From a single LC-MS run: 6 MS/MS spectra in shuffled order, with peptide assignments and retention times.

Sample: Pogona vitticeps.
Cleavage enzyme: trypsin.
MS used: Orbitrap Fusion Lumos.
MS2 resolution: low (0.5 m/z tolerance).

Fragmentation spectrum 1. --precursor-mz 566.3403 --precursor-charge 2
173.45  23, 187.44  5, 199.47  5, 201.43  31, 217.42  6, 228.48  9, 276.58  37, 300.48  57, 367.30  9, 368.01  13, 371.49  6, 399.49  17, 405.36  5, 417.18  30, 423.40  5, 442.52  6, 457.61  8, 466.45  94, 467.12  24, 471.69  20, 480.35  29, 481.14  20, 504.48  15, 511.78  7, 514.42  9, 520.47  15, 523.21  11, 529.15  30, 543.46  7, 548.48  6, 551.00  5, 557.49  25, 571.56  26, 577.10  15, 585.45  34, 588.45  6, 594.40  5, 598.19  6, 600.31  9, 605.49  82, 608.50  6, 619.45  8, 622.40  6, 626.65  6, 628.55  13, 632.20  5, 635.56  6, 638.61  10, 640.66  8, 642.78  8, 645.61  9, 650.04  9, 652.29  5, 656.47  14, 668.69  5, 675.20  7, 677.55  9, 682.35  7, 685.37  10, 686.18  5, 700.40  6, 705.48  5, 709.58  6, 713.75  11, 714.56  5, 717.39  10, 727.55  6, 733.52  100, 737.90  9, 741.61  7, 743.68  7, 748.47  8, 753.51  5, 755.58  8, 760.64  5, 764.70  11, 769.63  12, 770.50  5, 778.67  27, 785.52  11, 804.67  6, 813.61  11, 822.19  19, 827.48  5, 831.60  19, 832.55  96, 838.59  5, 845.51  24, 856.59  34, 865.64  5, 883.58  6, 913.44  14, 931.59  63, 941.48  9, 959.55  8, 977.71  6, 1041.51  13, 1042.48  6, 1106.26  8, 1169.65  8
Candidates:
1. SIVVKTVETR	0.99
Interpreted peaks: a_2 at 173.45, b_2 at 201.43, y_2 at 276.58, b_3 at 300.48, y_6(2+) at 367.30, a_4 at 371.49, b_4 at 399.49, y_3 at 405.36, y_7(2+) at 417.18, y_8(2+) at 466.45, y_4 at 504.48, y_9(2+) at 523.21, precursor-H2O(2+) at 557.49, y_5-NH3 at 588.45, y_5 at 605.49, b_6 at 628.55, b_7-H2O at 709.58, b_7 at 727.55, y_6 at 733.52, y_7 at 832.55, b_8-H2O at 838.59, b_8 at 856.59, y_8 at 931.59
tR = 37.5 min

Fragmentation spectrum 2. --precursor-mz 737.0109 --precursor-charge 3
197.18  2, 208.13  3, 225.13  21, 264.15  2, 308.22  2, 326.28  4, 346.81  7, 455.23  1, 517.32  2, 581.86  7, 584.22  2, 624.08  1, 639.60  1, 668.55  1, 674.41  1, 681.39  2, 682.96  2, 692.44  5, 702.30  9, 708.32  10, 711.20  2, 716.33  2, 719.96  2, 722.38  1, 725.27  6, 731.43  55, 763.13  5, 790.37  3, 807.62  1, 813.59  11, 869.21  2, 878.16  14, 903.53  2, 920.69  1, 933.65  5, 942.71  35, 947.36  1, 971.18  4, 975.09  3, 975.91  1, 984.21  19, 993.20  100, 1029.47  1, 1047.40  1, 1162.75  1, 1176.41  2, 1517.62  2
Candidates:
1. SHTEETC[+57.0215]SDELIDFLRTR	0.99
Interpreted peaks: a_2 at 197.18, b_2 at 225.13, b_3 at 326.28, y_5(2+) at 346.81, b_4 at 455.23, y_9(2+) at 581.86, b_5 at 584.22, y_5 at 692.44, y_17(3+) at 708.32, precursor-H2O(3+) at 731.43, y_12(2+) at 763.13, y_6-NH3 at 790.37, y_13(2+) at 813.59, y_14(2+) at 878.16, y_15-H2O(2+) at 933.65, y_15(2+) at 942.71, y_16-H2O(2+) at 984.21, y_16(2+) at 993.20, b_9 at 1047.40, y_9 at 1162.75, b_10 at 1176.41, b_13 at 1517.62
tR = 58.4 min

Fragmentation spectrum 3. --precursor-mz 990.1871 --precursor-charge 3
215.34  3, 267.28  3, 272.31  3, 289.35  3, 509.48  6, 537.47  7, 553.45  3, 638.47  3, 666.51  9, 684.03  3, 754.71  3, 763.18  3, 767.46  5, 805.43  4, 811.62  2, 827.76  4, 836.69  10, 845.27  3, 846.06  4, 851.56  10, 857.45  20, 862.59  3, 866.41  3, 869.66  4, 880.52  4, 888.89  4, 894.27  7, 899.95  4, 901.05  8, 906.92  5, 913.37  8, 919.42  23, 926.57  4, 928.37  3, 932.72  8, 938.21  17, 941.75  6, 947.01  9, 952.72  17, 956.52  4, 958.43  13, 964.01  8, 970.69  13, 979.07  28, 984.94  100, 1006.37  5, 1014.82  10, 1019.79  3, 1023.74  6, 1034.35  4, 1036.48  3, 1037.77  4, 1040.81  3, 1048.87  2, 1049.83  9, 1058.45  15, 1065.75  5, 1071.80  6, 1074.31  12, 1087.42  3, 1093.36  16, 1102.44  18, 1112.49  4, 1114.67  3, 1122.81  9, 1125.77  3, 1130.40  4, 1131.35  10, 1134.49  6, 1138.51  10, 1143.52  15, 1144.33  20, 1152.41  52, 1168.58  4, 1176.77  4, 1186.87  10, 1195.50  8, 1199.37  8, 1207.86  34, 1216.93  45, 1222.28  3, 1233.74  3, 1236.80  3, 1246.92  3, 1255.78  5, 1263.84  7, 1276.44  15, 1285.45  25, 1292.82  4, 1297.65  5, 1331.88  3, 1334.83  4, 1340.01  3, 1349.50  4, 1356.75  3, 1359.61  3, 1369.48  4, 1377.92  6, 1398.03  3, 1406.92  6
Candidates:
1. LTGQHETSSINEFSAGVANRGASIRIPR	0.99
Interpreted peaks: b_6 at 666.51, b_7 at 767.46, y_16(2+) at 836.69, y_8-H2O at 851.56, y_24(3+) at 857.45, y_8 at 869.66, y_17(2+) at 901.05, y_27(3+) at 952.72, y_18(2+) at 958.43, y_19(2+) at 1014.82, b_10-H2O at 1036.48, y_20(2+) at 1058.45, b_22(2+) at 1114.67, y_22(2+) at 1152.41, b_11 at 1168.58, y_23-H2O(2+) at 1207.86, y_23(2+) at 1216.93, y_24-H2O(2+) at 1276.44, y_24(2+) at 1285.45, b_12 at 1297.65, y_26(2+) at 1377.92
tR = 51.3 min

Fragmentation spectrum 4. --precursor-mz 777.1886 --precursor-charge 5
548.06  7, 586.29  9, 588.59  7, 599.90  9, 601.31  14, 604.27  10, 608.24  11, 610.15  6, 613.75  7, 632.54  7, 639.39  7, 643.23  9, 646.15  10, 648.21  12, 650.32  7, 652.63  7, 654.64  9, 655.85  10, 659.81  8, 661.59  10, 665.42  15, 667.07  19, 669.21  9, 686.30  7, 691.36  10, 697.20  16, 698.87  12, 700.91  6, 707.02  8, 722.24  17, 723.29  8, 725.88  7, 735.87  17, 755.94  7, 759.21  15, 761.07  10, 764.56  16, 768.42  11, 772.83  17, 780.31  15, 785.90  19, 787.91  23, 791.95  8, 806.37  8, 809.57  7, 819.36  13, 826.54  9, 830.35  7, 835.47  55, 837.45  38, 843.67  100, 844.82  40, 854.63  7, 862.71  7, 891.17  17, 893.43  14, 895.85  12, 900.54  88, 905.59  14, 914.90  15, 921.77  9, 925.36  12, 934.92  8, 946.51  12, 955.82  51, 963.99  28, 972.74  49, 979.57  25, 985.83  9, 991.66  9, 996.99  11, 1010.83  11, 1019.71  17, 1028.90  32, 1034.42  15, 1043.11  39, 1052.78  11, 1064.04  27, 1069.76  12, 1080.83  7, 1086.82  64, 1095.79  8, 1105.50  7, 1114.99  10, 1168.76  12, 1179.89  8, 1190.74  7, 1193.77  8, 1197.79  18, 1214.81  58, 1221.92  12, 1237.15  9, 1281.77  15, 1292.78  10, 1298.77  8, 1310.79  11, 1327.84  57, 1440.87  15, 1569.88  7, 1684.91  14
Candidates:
1. DAKAC[+57.0215]VIHGTDLKDMTAEQIDEILQNHTEIVFAR	0.99
Interpreted peaks: y_5-NH3 at 588.59, y_10(2+) at 608.24, y_7 at 835.47, b_17(2+) at 914.90, y_8 at 972.74, y_26(3+) at 996.99, b_19(2+) at 1043.11, y_18(2+) at 1064.04, y_9-NH3 at 1069.76, y_9 at 1086.82, b_11 at 1168.76, y_20(2+) at 1179.89, y_10-NH3 at 1197.79, y_10 at 1214.81, b_22(2+) at 1221.92, b_12 at 1281.77, y_11 at 1327.84, y_12 at 1440.87, y_13 at 1569.88, y_14 at 1684.91
tR = 63.4 min

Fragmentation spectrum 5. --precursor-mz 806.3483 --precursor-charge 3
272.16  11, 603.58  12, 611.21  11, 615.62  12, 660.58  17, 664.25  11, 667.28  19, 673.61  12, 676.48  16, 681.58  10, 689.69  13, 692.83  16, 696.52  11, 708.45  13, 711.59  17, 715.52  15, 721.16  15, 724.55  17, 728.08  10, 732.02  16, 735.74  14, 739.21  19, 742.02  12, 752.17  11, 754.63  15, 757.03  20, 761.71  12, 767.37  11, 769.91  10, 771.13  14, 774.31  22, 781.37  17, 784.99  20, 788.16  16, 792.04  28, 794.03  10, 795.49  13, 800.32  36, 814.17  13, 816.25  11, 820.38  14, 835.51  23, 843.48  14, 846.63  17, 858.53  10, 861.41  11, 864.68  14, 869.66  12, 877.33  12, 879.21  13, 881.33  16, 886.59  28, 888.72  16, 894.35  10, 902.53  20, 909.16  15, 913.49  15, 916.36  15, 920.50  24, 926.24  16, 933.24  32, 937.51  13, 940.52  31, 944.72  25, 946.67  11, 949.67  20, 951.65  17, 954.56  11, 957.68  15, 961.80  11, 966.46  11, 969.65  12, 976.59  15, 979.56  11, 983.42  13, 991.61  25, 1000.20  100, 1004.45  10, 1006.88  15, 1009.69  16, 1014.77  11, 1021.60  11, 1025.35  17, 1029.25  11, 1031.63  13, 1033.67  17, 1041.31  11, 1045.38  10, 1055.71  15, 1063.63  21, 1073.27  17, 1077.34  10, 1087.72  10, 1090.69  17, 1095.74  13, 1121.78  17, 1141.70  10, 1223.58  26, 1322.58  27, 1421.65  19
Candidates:
1. SSDEPMTTFVVC[+57.0215]NEC[+57.0215]GNRWK	0.99
Interpreted peaks: b_3-H2O at 272.16, y_5 at 660.58, y_11(2+) at 711.59, y_12(2+) at 784.99, precursor-H2O(3+) at 800.32, y_6 at 820.38, y_13(2+) at 835.51, y_7 at 949.67, y_15(2+) at 951.65, y_16(2+) at 1000.20, y_8 at 1063.63, y_9 at 1223.58, y_10 at 1322.58, y_11 at 1421.65
tR = 53.9 min

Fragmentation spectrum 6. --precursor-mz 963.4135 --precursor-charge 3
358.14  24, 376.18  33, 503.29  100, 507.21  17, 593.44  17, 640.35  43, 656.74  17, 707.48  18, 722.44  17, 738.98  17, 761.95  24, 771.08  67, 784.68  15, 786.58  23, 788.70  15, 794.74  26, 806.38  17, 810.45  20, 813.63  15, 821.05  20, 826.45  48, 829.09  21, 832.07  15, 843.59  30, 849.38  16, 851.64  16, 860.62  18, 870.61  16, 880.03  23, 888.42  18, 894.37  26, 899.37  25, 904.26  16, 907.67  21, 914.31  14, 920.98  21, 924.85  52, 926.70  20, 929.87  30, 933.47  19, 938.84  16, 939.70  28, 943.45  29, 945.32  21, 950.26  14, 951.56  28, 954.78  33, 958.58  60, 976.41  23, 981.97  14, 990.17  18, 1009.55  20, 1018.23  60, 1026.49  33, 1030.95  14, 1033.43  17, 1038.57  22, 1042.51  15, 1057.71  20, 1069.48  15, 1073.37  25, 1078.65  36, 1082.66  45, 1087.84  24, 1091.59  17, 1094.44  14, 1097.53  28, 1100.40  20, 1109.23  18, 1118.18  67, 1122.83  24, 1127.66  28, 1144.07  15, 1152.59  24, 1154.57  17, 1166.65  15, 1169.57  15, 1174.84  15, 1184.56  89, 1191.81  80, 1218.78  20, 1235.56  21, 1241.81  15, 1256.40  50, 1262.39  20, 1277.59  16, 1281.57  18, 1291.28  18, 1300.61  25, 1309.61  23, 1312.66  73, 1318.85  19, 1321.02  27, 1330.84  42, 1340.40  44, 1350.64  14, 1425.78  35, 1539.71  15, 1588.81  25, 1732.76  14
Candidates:
1. C[+57.0215]SQMFAEGEEMYLQGTSIWHPAC[+57.0215]R	0.99
Interpreted peaks: b_3-H2O at 358.14, b_3 at 376.18, y_4 at 503.29, b_4 at 507.21, y_5 at 640.35, y_20(3+) or y_13(2+) at 794.74, y_6 at 826.45, y_14(2+) at 860.62, b_8-NH3 at 894.37, y_15(2+) at 924.85, y_17(2+) at 1018.23, y_8 at 1026.49, y_18(2+) at 1082.66, y_19(2+) at 1118.18, y_9 at 1127.66, y_10-H2O at 1166.65, b_10 at 1169.57, y_10 at 1184.56, y_20(2+) at 1191.81, b_22(2+) at 1277.59, b_11 at 1300.61, y_11 at 1312.66, y_12 at 1425.78, y_13 at 1588.81
tR = 62.8 min